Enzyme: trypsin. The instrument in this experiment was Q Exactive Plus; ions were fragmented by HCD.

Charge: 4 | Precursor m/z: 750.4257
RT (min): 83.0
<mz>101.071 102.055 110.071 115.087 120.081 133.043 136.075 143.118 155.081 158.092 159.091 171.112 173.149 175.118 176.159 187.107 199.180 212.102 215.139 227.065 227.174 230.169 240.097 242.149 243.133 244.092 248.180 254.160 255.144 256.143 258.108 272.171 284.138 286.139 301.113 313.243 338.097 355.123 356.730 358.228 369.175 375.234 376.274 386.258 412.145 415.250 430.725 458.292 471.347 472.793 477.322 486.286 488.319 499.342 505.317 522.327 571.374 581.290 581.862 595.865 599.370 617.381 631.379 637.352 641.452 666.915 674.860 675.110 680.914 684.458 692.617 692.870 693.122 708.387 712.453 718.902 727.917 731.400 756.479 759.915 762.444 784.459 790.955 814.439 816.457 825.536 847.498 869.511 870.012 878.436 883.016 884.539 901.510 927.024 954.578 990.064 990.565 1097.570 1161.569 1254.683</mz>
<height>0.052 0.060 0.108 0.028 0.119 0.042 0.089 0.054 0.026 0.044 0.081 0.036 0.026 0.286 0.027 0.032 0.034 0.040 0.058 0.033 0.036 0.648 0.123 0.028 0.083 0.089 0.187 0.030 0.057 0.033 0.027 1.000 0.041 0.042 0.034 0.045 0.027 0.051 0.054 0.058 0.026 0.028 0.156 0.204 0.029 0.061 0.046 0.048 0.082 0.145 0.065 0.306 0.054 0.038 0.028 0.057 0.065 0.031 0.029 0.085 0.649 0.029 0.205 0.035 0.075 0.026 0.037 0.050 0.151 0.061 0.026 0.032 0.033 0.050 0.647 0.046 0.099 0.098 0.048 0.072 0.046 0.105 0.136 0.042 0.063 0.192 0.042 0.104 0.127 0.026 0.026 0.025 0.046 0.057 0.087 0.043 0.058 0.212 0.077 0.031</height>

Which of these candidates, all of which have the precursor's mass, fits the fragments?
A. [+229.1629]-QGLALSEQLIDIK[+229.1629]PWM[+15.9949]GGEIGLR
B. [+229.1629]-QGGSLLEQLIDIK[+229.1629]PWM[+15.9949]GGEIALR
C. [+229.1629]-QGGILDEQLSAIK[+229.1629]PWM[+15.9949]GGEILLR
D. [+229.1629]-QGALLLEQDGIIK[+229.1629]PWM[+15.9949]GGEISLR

The answer is [+229.1629]-QGALLLEQDGIIK[+229.1629]PWM[+15.9949]GGEISLR, option D. For the b and y ions, the match counts are 5 for A, 3 for B, 3 for C and 18 for D.

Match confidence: near certain
Labelled peaks: imm Q (101.071); imm E (102.055); y1-NH3 (158.092); imm W (159.091); y1 (175.118); intact tag (230.169); int. GAL (242.149); int. GGE (244.092); int. DGI (286.139); int. QDG (301.113); b1 (358.228); y3 (375.234); b2 (415.250); a3 (458.292); b3 (486.286); y4 (488.319); a4 (571.374); y10++ (581.290); b4 (599.370); int. GIIK[+229.1629] (641.452); a5 (684.458); b5 (712.453); y11-CH4SO++ (727.917); y7 (731.400); y11++ (759.915); y12-CH4SO++ (784.459); y8-CH4SO (814.439); y12++ (816.457); b6 (825.536); y14-CH4SO++ (869.511); y14-CH4SO++ 13C (870.012); y8 (878.436); y14++ (901.510); b7 (954.578); y10-CH4SO (1097.570); y10 (1161.569); b10 (1254.683)